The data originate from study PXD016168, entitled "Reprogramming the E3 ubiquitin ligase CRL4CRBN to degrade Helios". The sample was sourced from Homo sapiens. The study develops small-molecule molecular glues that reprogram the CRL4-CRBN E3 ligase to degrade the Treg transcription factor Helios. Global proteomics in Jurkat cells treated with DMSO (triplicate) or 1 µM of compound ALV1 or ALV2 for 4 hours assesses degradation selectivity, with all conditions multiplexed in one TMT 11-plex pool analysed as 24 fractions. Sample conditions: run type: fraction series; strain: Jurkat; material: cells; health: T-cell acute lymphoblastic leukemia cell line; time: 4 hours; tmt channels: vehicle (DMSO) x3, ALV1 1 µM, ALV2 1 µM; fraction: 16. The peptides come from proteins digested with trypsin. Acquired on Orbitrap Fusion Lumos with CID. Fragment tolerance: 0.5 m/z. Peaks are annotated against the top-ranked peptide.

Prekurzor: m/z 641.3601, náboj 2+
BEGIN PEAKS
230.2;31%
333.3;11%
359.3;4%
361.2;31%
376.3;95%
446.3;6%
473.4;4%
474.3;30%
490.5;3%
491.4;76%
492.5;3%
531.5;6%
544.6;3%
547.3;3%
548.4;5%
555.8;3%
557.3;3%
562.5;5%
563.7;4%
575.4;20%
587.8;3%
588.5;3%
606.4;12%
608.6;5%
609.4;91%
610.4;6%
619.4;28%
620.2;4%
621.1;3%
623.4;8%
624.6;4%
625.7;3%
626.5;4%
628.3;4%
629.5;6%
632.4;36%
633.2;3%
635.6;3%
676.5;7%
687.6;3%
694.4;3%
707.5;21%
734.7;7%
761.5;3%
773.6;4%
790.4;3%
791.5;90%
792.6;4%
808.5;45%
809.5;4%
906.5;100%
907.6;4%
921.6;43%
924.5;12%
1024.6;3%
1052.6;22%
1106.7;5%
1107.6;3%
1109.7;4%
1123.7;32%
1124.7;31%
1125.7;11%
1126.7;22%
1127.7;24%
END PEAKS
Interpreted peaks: 333.3 a1 | 359.3 y1-17 | 361.2 b1 | 376.3 y1 | 446.3 a2 | 473.4 y2-18 | 474.3 b2 | 491.4 y2 | 492.5 y2 13C | 547.3 a3 | 575.4 b3 | 606.4 y3 | 632.4 precursor-18^2+ | 676.5 b4 | 707.5 y4 | 790.4 y5-18 | 791.5 b5 | 792.6 b5 13C | 808.5 y5 | 809.5 y5 13C | 906.5 b6 | 907.6 b6 13C | 921.6 y6
First choice: (tmt)-MLTTDDK(tmt) (0.99)
Modified residues: a TMT 6/10/11-plex tag on the N-terminus and a TMT 6/10/11-plex tag on K7
Calculated monoisotopic mass: 1280.7052 Da
Mass error: +0.4 ppm
Matched intensity: 60%
Bond coverage: 6 of 6
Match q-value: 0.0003
Protein match: FAD-dependent oxidoreductase domain-containing protein 1 (FOXRED1, Q96CU9)
Position in protein: 253-259
Observed mass: 1280.706 Da
Stretches of unproven order: none